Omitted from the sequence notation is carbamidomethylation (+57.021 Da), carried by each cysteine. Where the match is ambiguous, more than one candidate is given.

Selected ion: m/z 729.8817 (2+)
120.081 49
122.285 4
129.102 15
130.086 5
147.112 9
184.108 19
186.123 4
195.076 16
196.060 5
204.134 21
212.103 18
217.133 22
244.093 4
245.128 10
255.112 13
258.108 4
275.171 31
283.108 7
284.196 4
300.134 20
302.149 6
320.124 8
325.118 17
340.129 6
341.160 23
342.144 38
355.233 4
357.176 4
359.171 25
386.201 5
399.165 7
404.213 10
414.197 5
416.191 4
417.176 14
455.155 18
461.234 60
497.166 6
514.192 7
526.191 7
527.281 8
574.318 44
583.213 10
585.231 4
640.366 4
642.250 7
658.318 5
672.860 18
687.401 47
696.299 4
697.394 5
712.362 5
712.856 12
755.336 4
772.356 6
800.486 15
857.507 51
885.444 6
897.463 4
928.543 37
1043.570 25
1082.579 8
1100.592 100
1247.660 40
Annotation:
120.081	immonium F
129.102	y1-H2O
130.086	y1-NH3
147.112	y1
184.108	a2
186.123	y2-H2O
195.076	b2-NH3
204.134	y2
212.103	b2
217.133	internal-PF-CO
244.093	internal-GN[Deamidated]A
245.128	internal-PF
258.108	internal-GEA
275.171	y3
284.196	internal-GLL
302.149	internal-PFG
320.124	internal-FGN[Deamidated]
341.160	b3-H2O
342.144	b3-NH3
355.233	internal-AGLL
357.176	internal-N[Deamidated]AGL
359.171	b3
386.201	y4-H2O
399.165	b4-NH3
404.213	y4
416.191	b4
417.176	internal-PFGN[Deamidated]
461.234	y5
514.192	b5-NH3
574.318	y6
585.231	b6-NH3
642.250	b7-NH3
672.860	y14^2
687.401	y7
755.336	b8-NH3
772.356	b8
800.486	y8
857.507	y9
885.444	b9
928.543	y10
1043.570	y11
1082.579	y12-H2O
1100.592	y12
1247.660	y13
Best match: NPFGN[Deamidated]AGLLLGEAGK
Conf.: 99%
Modifications: deamidation on N5 | Theoretical neutral mass: 1457.7514 Da | Error: -1.8 ppm | Explained intensity: 84% | Backbone bonds with an ion: 14 of 14 | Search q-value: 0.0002 | Precursor neutral mass: 1457.749 Da | Stretches of unproven order: none

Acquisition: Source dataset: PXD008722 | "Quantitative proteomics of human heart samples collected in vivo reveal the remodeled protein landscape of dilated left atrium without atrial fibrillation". The sample was sourced from Homo sapiens. Recorded for this sample: material: right atrium biopsy; clinical group: mitral valve regurgitation; fraction: 11. Proteins were digested with trypsin. Fragment spectra were generated by HCD and measured on Q Exactive.